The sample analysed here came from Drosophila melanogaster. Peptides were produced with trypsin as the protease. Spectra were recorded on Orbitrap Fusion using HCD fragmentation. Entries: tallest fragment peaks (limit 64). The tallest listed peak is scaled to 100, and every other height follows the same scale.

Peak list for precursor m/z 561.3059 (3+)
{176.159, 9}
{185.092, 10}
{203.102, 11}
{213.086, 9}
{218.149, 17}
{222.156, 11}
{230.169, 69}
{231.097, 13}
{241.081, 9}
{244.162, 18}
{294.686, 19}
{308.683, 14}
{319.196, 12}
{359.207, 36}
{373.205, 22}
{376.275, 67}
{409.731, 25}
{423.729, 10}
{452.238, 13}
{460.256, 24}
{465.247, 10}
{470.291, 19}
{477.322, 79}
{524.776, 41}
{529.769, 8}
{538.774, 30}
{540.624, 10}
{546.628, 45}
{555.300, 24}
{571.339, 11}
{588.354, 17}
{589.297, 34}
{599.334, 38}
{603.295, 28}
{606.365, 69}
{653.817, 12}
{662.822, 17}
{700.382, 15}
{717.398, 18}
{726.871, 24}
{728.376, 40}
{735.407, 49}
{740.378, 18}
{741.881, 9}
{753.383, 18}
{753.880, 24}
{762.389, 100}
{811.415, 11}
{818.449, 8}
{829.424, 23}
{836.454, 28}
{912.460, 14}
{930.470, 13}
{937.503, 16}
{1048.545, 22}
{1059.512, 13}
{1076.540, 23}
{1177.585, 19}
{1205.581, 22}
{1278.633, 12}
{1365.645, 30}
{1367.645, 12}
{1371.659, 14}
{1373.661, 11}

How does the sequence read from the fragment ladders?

The uncharged mass of the precursor at m/z 561.3059 (3+) is 1680.896 Da.

y series, reading in from the C-terminus, initial value water plus a proton (19.018):
y1 376.275: +357.257 = K(+229.16)
y2 477.322: +101.047 = T
y3 606.365: +129.043 = E
y4 735.407: +129.042 = E
y5 836.454: +101.047 = T
y6 937.503: +101.049 = T
Delta mass, final y ion to intact peptide (MH+): 744.40 = a stretch that the mass alone does not identify

b ions in order from the N-terminus, measured from a proton (1.007):
b? 1076.540: +1075.533 = a stretch that the mass alone does not identify
b? 1205.581: +129.041 = E
Interval from the last b ion to the full peptide (MH+ less H2O): 458.31 = tentatively K(+229.16) + T, order unknown

These steps get as far as (744.40 Da)TTEETK[+229.1629], leaving the gaps open.

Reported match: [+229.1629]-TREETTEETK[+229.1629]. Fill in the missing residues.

744.40 Da is [+229.1629]-TREE, whose residues add up to 744.397.
The whole peptide comes to 1680.894 Da, against 1680.896 measured.

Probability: 99%
Marked peaks: y1 376.275, y2 477.322, y3 606.365, y4 735.407, y5 836.454, y6 937.503, b2^2+ 244.162, b3^2+ 308.683, b4^2+ 373.205, b5^2+ 423.729, b7 1076.540, b7^2+ 538.774, b8 1205.581, b8^2+ 603.295, b9^2+ 653.817, y3-H2O 588.354, y4-H2O 717.398, y5-H2O 818.449, y7-H2O^2+ 524.776, y8-H2O 1177.585, y8-H2O^2+ 589.297, b2-NH3 470.291, b3-NH3 599.334, b4-NH3 728.376, b5-NH3 829.424, b6-NH3 930.470, b6-H2O^2+ 465.247, b7-NH3 1059.512, b7-H2O^2+ 529.769, a7 1048.545, prec-H2O^3+ 555.300, int TT-H2O 185.092, int TT 203.102, int ET-H2O 213.086, int ET 231.097, tag ion 230.169